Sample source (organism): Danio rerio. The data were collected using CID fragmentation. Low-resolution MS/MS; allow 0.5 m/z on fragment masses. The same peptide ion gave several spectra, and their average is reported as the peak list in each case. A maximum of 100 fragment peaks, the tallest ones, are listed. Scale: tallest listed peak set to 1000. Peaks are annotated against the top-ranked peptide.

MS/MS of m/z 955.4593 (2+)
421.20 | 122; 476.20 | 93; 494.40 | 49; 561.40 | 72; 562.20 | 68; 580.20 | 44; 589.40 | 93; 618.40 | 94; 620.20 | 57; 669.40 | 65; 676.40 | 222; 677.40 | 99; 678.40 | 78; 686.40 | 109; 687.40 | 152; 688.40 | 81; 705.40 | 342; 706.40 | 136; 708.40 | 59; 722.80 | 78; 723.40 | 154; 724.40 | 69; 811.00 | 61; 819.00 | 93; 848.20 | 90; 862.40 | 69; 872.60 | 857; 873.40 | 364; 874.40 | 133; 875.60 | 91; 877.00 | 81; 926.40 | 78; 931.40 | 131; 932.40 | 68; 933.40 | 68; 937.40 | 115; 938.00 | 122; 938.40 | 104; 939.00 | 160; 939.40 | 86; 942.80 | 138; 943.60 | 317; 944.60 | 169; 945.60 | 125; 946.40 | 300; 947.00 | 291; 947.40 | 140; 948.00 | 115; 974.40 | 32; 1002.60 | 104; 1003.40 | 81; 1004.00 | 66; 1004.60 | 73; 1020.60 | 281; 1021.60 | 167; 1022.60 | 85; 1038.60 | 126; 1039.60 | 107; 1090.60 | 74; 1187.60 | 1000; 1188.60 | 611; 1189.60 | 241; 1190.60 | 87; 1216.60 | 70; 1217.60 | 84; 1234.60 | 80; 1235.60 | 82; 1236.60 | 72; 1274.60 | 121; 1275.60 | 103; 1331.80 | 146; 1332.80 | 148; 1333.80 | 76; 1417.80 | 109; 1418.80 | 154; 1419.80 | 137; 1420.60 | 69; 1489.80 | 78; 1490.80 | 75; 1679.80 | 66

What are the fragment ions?
  476.20 y4
  589.40 y5
  676.40 y6
  872.60 y8
  943.60 y9
  1090.60 y10
  1187.60 y11
  1274.60 y12
  1331.80 y13
  1418.80 y14
  1489.80 y15
  819.00 y16^2
  421.20 b3
  723.40 b7
  1038.60 b10
  1234.60 b12
  561.40 b5-18
  618.40 b6-18
  705.40 b7-18
  1020.60 b10-18
  1216.60 b12-18
  946.40 precursor-18^2
  677.40 y6 M+1
  706.40 b7-18 M+1
  724.40 b7 M+1
  873.40 y8 M+1
  944.60 y9 M+1
  1021.60 b10-18 M+1
  1188.60 y11 M+1
  1275.60 y12 M+1
  1332.80 y13 M+1
  1419.80 y14 M+1
  1490.80 y15 M+1

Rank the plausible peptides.
C(cam)LFASGSPFAPVSLEDGR (confident)

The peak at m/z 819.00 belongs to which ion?
The ion y16^2 gives the peak at m/z 819.00; it corresponds to the last 16 residues (FASGSPFAPVSLEDGR), charge 2+.

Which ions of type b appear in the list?
b3, b7, b10 and b12.